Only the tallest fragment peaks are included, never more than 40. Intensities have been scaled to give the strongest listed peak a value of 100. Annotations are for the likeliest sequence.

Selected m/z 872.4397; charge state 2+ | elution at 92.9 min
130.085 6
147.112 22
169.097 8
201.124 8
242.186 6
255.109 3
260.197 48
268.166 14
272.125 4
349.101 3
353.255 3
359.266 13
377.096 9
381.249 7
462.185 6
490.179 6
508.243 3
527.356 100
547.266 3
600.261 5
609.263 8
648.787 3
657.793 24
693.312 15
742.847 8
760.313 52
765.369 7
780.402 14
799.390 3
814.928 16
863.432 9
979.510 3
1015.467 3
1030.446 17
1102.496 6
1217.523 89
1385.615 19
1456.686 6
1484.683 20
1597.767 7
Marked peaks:
y5 527.356
b10 1217.523
y2 260.197
b11^2 657.793
y1 147.112
b13 1484.683
b12 1385.615
y14^2 814.928
b12^2 693.312
PAV internal 268.166
y3 359.266
prec-18^2 863.432
b10^2 609.263
PA internal 169.097
b13^2 742.847
PAVL internal 381.249
b14 1597.767
b6 765.369
y1-17 130.085
a13 1456.686
y2-18 242.186
b9 1102.496
b10-18^2 600.261
b4 547.266
b8 1015.467
b2-17 255.109
b11-18^2 648.787
y9 979.510
b14^2 799.390
Proposed peptide: DRFQFAYSSDPAVLK
Match confidence: 99%
Calculated mass: 1742.8628 Da; Error: +1.2 ppm; Explained intensity: 79%; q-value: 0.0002; Source protein: protein disulfide-isomerase (HPBE_LOCUS18372, A0A183G8Y5); Organism: Heligmosomoides polygyrus; Precursor neutral mass: 1742.865 Da; Order taken from the database: R2-Q4, F5-A6, Y7-S8

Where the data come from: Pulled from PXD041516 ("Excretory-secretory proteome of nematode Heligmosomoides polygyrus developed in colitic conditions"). The biological source of the sample is Heligmosomoides polygyrus bakeri. Conditions of this sample: material: excretory-secretory products; time: L4 stage (6 days post infection). Proteins were cut into peptides with trypsin. Data were collected on LTQ Orbitrap Elite.